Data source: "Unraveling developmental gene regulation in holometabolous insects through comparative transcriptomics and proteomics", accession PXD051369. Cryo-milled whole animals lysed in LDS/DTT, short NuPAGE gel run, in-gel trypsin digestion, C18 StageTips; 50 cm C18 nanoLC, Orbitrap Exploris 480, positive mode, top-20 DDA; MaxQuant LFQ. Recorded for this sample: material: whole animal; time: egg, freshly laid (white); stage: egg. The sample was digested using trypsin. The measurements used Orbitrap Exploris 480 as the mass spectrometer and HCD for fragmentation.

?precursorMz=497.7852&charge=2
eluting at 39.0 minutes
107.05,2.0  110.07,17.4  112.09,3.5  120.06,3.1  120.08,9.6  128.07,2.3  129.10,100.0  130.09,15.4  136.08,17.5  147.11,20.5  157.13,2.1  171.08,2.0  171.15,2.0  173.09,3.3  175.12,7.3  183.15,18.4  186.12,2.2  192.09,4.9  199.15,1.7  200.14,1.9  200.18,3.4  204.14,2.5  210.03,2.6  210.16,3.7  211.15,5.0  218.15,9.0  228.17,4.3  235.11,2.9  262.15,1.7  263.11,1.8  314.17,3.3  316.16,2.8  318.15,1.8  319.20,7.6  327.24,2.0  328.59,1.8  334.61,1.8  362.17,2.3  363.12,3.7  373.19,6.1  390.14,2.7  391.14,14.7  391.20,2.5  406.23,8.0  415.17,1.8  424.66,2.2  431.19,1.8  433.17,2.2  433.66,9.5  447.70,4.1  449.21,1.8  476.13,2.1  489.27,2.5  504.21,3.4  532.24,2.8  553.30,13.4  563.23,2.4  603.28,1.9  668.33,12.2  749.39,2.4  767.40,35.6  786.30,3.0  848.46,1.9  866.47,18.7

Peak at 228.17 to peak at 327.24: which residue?
A gap of 99.07 fits valine (V), residue mass 99.07.

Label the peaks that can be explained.
147.11 y(1) +K, 218.15 y(2) +A, 319.20 y(3) +T, 406.23 y(4) +S, 553.30 y(5) +F, 668.33 y(6) +D, 767.40 y(7) +V, 866.47 y(8) +V, 228.17 b(2) +KV, 327.24 b(3) +V, 848.46 b(8), 129.10 y(1)-18, 130.09 y(1)-17, 200.14 y(2)-18, 749.39 y(7)-18, 210.16 b(2)-18, 211.15 b(2)-17, 200.18 a(2), 489.27 p-17^2+, 314.17 int. VVD, 449.21 int. VDFS, 120.08 Imm-F

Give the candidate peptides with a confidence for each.
KVVDFSTAK (prob. 99%)

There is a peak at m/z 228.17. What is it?
m/z 228.17 is due to b(2), that is, the first 2 residues (KV), charge 1+.